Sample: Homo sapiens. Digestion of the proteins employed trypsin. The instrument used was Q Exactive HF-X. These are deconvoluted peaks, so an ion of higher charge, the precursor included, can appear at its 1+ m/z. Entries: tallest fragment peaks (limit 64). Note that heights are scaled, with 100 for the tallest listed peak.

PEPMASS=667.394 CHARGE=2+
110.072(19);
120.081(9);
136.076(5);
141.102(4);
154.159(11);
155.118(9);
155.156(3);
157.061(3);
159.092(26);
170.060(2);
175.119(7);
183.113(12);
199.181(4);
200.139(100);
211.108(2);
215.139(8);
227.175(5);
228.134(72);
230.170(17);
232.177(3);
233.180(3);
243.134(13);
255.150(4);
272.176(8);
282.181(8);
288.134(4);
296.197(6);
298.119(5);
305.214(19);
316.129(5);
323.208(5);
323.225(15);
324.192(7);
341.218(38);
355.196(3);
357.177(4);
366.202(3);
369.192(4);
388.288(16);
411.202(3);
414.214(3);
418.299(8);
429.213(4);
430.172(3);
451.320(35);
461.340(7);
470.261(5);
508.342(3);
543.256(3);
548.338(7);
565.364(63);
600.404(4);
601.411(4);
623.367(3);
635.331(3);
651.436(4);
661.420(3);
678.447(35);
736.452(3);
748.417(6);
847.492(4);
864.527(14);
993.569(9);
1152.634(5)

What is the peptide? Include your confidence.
{"NLIEWLNK(tmtpro)": "very high"}

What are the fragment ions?
imm. W: 159.09
internal LI-28: 199.18
a2: 200.14
b2-17: 211.11
internal IE-28: 215.14
internal LI: 227.18
b2: 228.13
internal IE: 243.13
internal EW-28: 288.13
internal EW-18: 298.12
intact tag: 305.21
internal EW: 316.13
b3-18: 323.21
b3-17: 324.19
b3: 341.22
internal IEW-18: 411.20
internal WLN: 414.21
internal IEW: 429.21
y1: 451.32
b4: 470.26
internal EWLN: 543.26
y2-17: 548.34
y2: 565.36
y3-17: 661.42
y3: 678.45
y4-17: 847.49
y4: 864.53
y5: 993.57